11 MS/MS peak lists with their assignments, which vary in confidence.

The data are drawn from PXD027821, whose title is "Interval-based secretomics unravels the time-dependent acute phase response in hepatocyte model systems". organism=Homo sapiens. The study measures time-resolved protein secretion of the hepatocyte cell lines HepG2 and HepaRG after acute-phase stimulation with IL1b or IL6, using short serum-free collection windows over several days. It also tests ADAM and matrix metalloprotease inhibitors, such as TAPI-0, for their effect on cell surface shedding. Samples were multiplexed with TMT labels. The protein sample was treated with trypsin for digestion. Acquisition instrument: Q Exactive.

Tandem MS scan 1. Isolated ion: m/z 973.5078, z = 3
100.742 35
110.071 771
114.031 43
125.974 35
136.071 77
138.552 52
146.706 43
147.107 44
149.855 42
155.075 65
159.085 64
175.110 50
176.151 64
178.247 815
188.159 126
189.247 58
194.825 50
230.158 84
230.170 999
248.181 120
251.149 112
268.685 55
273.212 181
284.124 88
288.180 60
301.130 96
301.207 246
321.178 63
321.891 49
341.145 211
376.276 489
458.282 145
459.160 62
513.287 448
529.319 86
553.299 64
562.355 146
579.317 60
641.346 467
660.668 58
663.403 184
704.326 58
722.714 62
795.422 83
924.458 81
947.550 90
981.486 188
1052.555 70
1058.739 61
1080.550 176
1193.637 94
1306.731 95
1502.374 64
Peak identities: immonium H 110.071, tag ion 230.170, internal LH 251.149, a1 273.212, internal PGE 284.124, internal HY 301.130, b1 301.207, internal PDQ 341.145, y1 376.276, b3 513.287, internal PGEGVL 553.299, y2 562.355, b4 641.346, y3 663.403, b6 795.422, b7 924.458, y6 947.550, b8 981.486, a9 1052.555, b9 1080.550, b10 1193.637, b11 1306.731
Top candidate: (+229.16)-APDQPGEGVLLHYSYDNGITWK(+229.16)
Chance of being right: 99%
Calculated monoisotopic mass: 2917.5016 Da

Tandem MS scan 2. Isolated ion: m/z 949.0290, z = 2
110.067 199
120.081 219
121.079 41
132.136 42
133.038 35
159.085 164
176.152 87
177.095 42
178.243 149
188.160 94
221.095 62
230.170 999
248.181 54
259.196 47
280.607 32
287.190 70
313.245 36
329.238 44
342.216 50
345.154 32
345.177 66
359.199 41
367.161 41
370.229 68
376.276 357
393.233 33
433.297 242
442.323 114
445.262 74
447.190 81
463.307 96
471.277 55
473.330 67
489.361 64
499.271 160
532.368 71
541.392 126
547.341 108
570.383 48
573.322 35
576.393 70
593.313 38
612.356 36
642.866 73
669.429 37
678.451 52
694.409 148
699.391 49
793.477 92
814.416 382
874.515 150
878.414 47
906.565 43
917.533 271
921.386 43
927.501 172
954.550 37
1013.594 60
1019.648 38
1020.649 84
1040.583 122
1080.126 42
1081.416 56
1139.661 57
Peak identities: immonium F 120.081, tag ion 230.170, a1 259.196, b1 287.190, b2-CH4SO 370.229, y1 376.276, y2 433.297, b3-CH4SO 499.271, y3 547.341, b4-CH4SO 612.356, y4 694.409, b5-CH4SO 699.391, y5 793.477, b6-CH4SO 814.416, b6 878.414, y6 906.565, b7-CH4SO 927.501, y7 1019.648, b8-CH4SO 1040.583
Top candidate: (+229.16)-GM(+15.99)ELSDLIVFNGK(+229.16)
Chance of being right: 99%
Calculated monoisotopic mass: 1896.0432 Da

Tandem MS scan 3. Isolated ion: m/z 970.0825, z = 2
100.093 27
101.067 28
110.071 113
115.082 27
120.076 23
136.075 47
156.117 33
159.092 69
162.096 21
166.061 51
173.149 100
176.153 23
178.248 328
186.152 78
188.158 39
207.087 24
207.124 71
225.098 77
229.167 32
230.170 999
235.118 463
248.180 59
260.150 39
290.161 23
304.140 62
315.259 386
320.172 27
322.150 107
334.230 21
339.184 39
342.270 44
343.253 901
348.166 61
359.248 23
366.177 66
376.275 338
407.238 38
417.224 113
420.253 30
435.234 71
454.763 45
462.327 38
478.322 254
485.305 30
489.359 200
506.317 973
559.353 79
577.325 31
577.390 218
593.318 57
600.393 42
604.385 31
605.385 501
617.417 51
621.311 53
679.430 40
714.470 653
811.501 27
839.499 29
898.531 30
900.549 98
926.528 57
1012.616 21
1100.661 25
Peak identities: immonium H 110.071, immonium Y 136.075, immonium W 159.092, internal HS-H2O 207.087, internal PH-CO 207.124, internal HS 225.098, tag ion 230.170, internal PH 235.118, internal PHS-H2O 304.140, a1 315.259, internal PHS 322.150, b1 343.253, y1-NH3 359.248, y1 376.275, internal PHSL 435.234, b6-H2O²⁺ 454.763, a2 478.322, y2 489.359, b2 506.317, a3 577.390, y3-NH3 600.393, b3 605.385, y3 617.417, internal PHSLW 621.311, y4 714.470, a5 811.501, b5 839.499, a6 898.531, y5 900.549, b6 926.528, y7 1100.661
Top candidate: (+229.16)-LYVPHSLWPQIK(+229.16)
Chance of being right: 99%
Calculated monoisotopic mass: 1938.1497 Da

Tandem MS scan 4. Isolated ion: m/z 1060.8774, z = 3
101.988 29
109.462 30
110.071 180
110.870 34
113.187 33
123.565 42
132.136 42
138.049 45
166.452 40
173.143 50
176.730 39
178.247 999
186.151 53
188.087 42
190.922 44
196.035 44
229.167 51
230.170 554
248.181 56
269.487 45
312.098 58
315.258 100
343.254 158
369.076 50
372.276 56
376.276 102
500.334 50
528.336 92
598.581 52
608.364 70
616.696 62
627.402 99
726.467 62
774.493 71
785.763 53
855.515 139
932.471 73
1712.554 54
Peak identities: immonium H 110.071, tag ion 230.170, y1 376.276, a3 500.334, b3 528.336, b4 627.402, b5 726.467, y5 774.493, b6 855.515
Top candidate: (+229.16)-GLQVVEHAC(+57.02)SVTSLMMGETM(+15.99)PSITK(+229.16)
Chance of being right: 40%
Runners-up: (+229.16)-GLQVVEHAC(+57.02)SVTSLMM(+15.99)GETMPSITK(+229.16) [25%]; (+229.16)-GLQVVEHAC(+57.02)SVTSLM(+15.99)MGETMPSITK(+229.16) [25%]
These differ only in where the modification sits.

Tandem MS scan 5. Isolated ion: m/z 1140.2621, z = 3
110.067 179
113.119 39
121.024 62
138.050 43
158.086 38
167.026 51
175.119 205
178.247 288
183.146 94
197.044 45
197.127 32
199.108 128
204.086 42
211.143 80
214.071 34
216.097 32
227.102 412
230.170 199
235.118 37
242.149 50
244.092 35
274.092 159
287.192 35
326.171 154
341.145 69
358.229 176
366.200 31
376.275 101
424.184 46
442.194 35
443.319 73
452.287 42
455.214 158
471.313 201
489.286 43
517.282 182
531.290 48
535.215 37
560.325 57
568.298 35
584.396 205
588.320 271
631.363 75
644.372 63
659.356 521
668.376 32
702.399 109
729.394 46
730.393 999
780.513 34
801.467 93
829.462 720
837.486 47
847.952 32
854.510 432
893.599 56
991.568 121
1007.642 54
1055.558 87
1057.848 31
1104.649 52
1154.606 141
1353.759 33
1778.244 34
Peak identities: y1 175.119, internal VP 197.127, internal PE-CO 199.108, internal PI 211.143, internal NT 216.097, internal PE 227.102, tag ion 230.170, internal HP 235.118, internal IQ 242.149, internal DQ 244.092, b1 287.192, internal VPE 326.171, internal DQP 341.145, internal PENT 442.194, internal PIIQ 452.287, internal PEVE 455.214, a3 489.286, b3 517.282, y4 531.290, a4 560.325, internal PEVEL 568.298, b4 588.320, a5 631.363, y5 644.372, b5 659.356, y11-NH3²⁺ 668.376, a6 702.399, b6 730.393, a7 801.467, b7 829.462, y7-NH3 837.486, y7 854.510, y8 991.568, b9 1055.558, y9 1104.649
Top candidate: (+229.16)-GTEAAAVPEVELSDQPENTFLHPIIQIDR
Chance of being right: 99%
Calculated monoisotopic mass: 3417.7619 Da

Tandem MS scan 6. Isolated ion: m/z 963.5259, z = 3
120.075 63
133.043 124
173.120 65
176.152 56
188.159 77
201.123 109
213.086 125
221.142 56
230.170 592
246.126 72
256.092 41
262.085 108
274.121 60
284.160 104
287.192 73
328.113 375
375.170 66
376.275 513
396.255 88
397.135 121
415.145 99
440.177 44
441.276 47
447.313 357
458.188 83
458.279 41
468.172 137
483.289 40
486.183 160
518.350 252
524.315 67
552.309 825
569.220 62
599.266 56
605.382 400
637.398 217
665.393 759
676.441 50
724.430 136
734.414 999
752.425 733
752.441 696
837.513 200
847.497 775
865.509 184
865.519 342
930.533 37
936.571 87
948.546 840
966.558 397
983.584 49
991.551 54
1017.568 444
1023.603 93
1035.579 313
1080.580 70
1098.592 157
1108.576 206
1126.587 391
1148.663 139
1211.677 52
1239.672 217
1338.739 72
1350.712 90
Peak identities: immonium C(cam) 133.043, internal LS 201.123, internal PD 213.086, tag ion 230.170, internal C(+57.02)L-CO 246.126, internal TC(+57.02) 262.085, internal C(+57.02)L 274.121, b1 287.192, internal PDD 328.113, internal ITC(+57.02) 375.170, y1 376.275, a2 396.255, internal PDDS 415.145, y2 447.313, internal PDDSA 486.183, y3 518.350, a3 524.315, b3 552.309, internal PDDSAI 599.266, y4 605.382, a4 637.398, b4 665.393, a5 724.430, b5-H2O 734.414, b5 752.425, a6 837.513, b6-H2O 847.497, b6 865.509, y7 936.571, b7-H2O 948.546, b7 966.558, y8 1023.603, a8 1098.592, b8-H2O 1108.576, b8 1126.587, a9 1211.677, b9 1239.672, b10 1338.739, y11 1350.712
Top candidate: (+229.16)-GHQLSITC(+57.02)LVVTPDDSAIFSAAK(+229.16)
Chance of being right: 99%
Calculated monoisotopic mass: 2887.5519 Da

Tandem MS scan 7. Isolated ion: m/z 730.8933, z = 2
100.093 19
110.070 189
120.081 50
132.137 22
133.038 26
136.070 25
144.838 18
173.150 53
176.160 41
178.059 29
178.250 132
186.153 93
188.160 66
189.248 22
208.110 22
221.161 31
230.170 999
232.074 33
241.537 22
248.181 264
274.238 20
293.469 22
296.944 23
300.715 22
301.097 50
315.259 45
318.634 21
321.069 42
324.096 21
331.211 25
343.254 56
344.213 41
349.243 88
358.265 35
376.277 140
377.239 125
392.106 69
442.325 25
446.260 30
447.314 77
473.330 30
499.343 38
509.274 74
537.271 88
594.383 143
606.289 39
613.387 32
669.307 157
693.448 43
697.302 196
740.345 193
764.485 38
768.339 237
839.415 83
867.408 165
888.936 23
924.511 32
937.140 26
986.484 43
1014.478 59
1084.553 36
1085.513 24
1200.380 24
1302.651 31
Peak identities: immonium F 120.081, tag ion 230.170, a1 349.243, y1-H2O 358.265, y1 376.277, b1 377.239, internal C(+57.02)C(+57.02)A 392.106, y2 447.314, a2 509.274, b2 537.271, y3 594.383, a3 669.307, y4 693.448, b3 697.302, a4 740.345, y5 764.485, b4 768.339, a5 839.415, b5 867.408, y6 924.511, a6 986.484, b6 1014.478, y7 1084.553, b7 1085.513
Top candidate: (+229.16)-FC(+57.02)C(+57.02)AVFAK(+229.16)
Chance of being right: 99%
Calculated monoisotopic mass: 1459.7722 Da

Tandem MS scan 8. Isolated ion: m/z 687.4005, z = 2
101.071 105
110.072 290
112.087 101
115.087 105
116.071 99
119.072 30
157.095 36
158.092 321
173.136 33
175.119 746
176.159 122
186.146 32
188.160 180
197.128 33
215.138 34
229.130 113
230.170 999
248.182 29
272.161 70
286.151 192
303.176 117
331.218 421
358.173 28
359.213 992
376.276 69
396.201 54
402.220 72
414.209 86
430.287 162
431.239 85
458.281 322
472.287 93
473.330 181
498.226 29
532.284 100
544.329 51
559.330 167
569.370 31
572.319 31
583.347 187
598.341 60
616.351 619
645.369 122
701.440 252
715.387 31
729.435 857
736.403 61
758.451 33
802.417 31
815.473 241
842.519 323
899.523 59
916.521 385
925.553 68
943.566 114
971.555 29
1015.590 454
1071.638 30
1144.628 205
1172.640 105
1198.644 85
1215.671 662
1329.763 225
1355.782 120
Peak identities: immonium Q 101.071, immonium R-NH3 112.087, y1-NH3 158.092, y1 175.119, internal IT-H2O 197.128, internal IT 215.138, y2-NH3 229.130, tag ion 230.170, internal TGI 272.161, y3-NH3 286.151, y3 303.176, a1 331.218, internal TQGA 358.173, b1 359.213, y4-NH3 414.209, a2 430.287, y4 431.239, b2 458.281, y5 532.284, b3 559.330, b4-H2O 598.341, b4 616.351, y6 645.369, a5 701.440, b5 729.435, y7 758.451, y8 815.473, b6 842.519, y9 916.521, b7-H2O 925.553, b7 943.566, y10 1015.590
Top candidate: (+229.16)-EVTGIITQGAR
Chance of being right: 99%
Calculated monoisotopic mass: 1372.7877 Da

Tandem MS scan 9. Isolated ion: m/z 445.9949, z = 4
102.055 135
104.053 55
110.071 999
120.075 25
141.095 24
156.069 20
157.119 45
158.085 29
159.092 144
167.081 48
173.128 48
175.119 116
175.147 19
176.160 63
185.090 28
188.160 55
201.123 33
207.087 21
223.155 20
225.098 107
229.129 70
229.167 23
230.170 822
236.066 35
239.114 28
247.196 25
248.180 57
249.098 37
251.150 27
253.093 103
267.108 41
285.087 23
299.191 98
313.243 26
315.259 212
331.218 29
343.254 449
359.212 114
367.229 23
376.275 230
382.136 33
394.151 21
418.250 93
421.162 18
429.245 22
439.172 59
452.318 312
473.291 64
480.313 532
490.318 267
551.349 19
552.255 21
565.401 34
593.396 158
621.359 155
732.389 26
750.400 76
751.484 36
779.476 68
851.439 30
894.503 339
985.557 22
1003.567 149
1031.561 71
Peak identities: immonium E 102.055, immonium M 104.053, immonium H 110.071, immonium W 159.092, internal HL-CO 223.155, internal DH-CO 225.098, tag ion 230.170, internal HE-CO 239.114, internal HE-H2O 249.098, internal HL 251.150, internal DH 253.093, internal HE 267.108, a1 315.259, b1 343.254, y1 376.275, internal DHE 382.136, internal WDH 439.172, a2 452.318, y2-NH3 473.291, b2 480.313, y2 490.318, internal HLWD 552.255, a3 565.401, b3 593.396, y3 621.359, y4-H2O 732.389, y4 750.400, a4 751.484, b4 779.476, b5 894.503, a6 1003.567, b6 1031.561
Top candidate: (+229.16)-LHLWDHEMNK(+229.16)
Chance of being right: 99%
Calculated monoisotopic mass: 1779.9496 Da

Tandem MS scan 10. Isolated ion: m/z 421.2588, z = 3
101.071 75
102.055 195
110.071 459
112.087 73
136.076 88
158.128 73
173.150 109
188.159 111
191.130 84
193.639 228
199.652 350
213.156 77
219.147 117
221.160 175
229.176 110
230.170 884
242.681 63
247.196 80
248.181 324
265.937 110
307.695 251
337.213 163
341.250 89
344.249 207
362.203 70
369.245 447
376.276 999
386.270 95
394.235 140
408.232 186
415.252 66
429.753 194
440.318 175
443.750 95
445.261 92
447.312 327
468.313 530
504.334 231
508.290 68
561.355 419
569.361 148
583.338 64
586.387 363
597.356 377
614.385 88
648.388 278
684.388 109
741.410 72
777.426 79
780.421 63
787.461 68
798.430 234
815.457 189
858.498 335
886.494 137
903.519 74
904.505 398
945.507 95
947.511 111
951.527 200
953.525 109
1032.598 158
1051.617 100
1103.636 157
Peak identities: immonium E 102.055, immonium R-NH3 112.087, b1²⁺ 193.639, tag ion 230.170, b3²⁺ 307.695, y1 376.276, b1 386.270, b6²⁺ 408.232, precursor-H2O³⁺ 415.252, b7²⁺ 443.750, y2 447.312, b2-NH3 468.313, y3 504.334, y4 561.355, a3 586.387, b3-NH3 597.356, b3 614.385, y5 648.388, b4-NH3 684.388, b5-NH3 741.410, y6 777.426, a6 787.461, b6-NH3 798.430, b6 815.457, a7 858.498, b7 886.494
Top candidate: (+229.16)-RVESGGAK(+229.16)
Chance of being right: 99%
Calculated monoisotopic mass: 1260.7556 Da

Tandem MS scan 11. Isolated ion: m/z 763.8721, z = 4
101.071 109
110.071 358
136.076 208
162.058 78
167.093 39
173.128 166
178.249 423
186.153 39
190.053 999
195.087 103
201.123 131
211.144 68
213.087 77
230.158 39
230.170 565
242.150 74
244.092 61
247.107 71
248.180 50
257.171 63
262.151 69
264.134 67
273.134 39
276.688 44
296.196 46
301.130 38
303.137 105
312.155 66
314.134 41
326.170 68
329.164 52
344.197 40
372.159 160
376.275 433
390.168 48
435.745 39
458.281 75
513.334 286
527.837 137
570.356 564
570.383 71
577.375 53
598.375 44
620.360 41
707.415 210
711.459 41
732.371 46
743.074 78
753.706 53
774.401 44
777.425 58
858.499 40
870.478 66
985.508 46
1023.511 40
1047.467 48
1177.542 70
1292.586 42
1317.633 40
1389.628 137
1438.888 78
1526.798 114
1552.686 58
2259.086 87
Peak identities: immonium Q 101.071, immonium H 110.071, immonium Y 136.076, a1 162.058, internal HG-CO 167.093, internal LS-CO 173.128, b1 190.053, internal HG 195.087, internal LS 201.123, internal PD 213.087, tag ion 230.170, internal LQ 242.150, internal QD 244.092, y2²⁺ 257.171, internal YH-CO 273.134, internal YH 301.130, b2 303.137, internal PDV 312.155, b3-CH4SO 326.170, b3-H2O 372.159, y1 376.275, b3 390.168, y5²⁺ 435.745, y2 513.334, y3 570.356, y4 707.415, y17³⁺ 753.706, y5 870.478, y6 985.508, y17 2259.086
Top candidate: (+42.01)-M(+15.99)LSLQYPDVYRDETAVQDYHGHK(+229.16)
Chance of being right: 90%
Calculated monoisotopic mass: 3051.4599 Da